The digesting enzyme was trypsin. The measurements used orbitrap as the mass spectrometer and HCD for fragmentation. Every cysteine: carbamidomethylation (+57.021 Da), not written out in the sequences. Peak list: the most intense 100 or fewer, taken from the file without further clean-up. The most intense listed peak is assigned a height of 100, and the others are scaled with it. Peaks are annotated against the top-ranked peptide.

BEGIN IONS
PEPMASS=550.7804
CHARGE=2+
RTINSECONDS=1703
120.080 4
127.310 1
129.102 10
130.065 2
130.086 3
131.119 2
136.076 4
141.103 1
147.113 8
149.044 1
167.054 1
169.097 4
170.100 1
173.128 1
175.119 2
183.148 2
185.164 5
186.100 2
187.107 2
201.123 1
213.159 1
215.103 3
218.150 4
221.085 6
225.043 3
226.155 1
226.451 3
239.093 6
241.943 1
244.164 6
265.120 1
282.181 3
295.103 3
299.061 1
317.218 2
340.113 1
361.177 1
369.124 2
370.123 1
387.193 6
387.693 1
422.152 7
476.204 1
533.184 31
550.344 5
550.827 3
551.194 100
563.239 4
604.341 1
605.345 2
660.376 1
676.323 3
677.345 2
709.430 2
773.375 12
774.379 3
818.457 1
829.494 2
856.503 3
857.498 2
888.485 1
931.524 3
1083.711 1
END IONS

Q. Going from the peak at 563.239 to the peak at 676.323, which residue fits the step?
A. They sit 113.084 apart, and that matches leucine or isoleucine (L/I) (residue mass 113.084).

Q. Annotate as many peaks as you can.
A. y1 175.119 | a2 187.107 | b2 215.103 | y3 361.177 | y7^2+ 387.193 | y7^2+ M+1 387.693 | y4 476.204 | y5 563.239 | y6 676.323 | y7 773.375 | y7 M+1 774.379

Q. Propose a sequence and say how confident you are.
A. VDLPISDGER 99%

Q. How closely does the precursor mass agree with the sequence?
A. -4.3 ppm, based on a calculated m/z of 550.7828.

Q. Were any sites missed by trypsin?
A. There are none.